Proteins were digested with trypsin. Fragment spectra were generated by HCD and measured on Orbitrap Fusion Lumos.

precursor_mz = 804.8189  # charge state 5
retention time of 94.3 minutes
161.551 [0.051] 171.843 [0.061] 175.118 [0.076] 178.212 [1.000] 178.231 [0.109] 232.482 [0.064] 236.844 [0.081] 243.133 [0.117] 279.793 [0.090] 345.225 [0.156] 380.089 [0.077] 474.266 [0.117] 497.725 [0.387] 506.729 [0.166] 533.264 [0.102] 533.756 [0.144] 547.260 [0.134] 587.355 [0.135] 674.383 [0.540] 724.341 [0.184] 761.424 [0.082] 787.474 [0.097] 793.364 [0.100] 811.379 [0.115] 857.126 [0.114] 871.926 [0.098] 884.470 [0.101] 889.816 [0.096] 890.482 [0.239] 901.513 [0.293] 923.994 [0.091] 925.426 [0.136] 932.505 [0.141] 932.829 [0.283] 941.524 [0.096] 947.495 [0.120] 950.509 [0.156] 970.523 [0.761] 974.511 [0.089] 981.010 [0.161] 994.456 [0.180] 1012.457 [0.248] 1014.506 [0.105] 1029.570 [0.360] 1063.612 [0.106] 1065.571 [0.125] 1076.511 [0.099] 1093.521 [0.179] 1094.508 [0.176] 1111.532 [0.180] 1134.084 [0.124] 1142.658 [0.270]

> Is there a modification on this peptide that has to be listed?
Yes, it bears carbamidomethylation on C23 and a diglycine remnant of ubiquitin on K25.

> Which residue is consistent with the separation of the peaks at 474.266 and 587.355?
The step is 113.089; leucine or isoleucine (L/I) has residue mass 113.084 and matches it.

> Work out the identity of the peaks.
175.118 is y1, 345.225 is y3, 474.266 is y4, 587.355 is y5, 674.383 is y6, 787.474 is y7, 901.513 is y8, 1029.570 is y9, 1142.658 is y10, 1065.571 is y18^2+, 1134.084 is y19^2+, 889.816 is y23^3+, 932.829 is y24^3+, 970.523 is y25^3+, 724.341 is b6, 811.379 is b7, 925.426 is b8, 1012.457 is b9, 506.729 is b9^2+, 1111.532 is b10, 793.364 is b7-18, 994.456 is b9-18, 497.725 is b9-18^2+, 1093.521 is b10-18, 1094.508 is b10-17, 547.260 is b10-18^2+, 243.133 is internal IE

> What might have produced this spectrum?
VQHMDLSNSVIEVSTLHGILSQC[Carbamidomethyl]SK[GG]LQNLSLEGLR
Posterior probability: 99%

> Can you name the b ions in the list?
b6, b7, b8, b9 and b10.

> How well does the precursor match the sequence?
Calc. m/z 804.8186, error +0.3 ppm.

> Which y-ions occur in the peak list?
y1, y3, y4, y5, y6, y7, y8, y9, y10, y18, y19, y23, y24 and y25.